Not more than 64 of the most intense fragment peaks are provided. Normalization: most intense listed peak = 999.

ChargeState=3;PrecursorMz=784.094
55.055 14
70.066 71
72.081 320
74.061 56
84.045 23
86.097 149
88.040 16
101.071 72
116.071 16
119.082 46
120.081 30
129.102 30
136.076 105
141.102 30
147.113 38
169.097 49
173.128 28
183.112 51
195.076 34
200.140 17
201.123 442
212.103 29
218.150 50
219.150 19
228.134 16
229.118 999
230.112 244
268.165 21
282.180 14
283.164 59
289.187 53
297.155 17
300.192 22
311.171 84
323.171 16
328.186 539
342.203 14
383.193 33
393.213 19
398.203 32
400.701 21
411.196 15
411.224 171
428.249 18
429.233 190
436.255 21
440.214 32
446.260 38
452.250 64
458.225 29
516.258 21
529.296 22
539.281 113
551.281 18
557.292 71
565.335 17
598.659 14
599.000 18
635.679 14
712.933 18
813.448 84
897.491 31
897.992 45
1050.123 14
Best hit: DLVTQPAPGIDTVHDLLLYAAK
Confidence in the match: 0.90
Also possible: n/a
Modified residues: none
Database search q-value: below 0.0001
Species: Cryptococcus neoformans
Residues the ladder does not order: D1-L2, P6-A7, P8-L17
Explained peaks: [(70.066, "immonium P"), (72.081, "immonium V"), (74.061, "y(1)++"), (84.045, "immonium Q-NH3"), (86.097, "immonium L/I"), (88.040, "a(1)"), (101.071, "immonium Q"), (129.102, "y(1)-H2O"), (136.076, "immonium Y"), (141.102, "int(PA-CO)"), (147.113, "y(1)"), (169.097, "int(PA)"), (200.140, "y(2)-H2O"), (201.123, "a(2)"), (212.103, "int(TQ-H2O)"), (218.150, "y(2)"), (229.118, "b(2)"), (230.112, "int(TQ)"), (268.165, "int(PGI)"), (289.187, "y(3)"), (297.155, "int(QPA)"), (300.192, "a(3)"), (323.171, "int(PAPG)"), (328.186, "b(3)"), (342.203, "int(DLL)"), (383.193, "int(PGID)"), (398.203, "int(TQPA)"), (411.224, "b(4)-H2O"), (429.233, "b(4)"), (436.255, "int(PAPGI)"), (452.250, "y(4)"), (529.296, "a(5)"), (539.281, "b(5)-H2O"), (551.281, "int(PAPGID)"), (557.292, "b(5)"), (565.335, "y(5)"), (813.448, "y(15)++"), (897.491, "y(17)++"), (897.992, "y(17)++ M+1")]

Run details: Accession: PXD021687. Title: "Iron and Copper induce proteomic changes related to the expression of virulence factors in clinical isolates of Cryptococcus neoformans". The sample was prepared from Cryptococcus neoformans VNI. Conditions of this sample: strain: clinical isolate 2807 (VNI); material: cytoplasmic protein extract of yeast cells; medium: minimal medium. Peptides were generated by digestion with trypsin. Run on Q Exactive HF.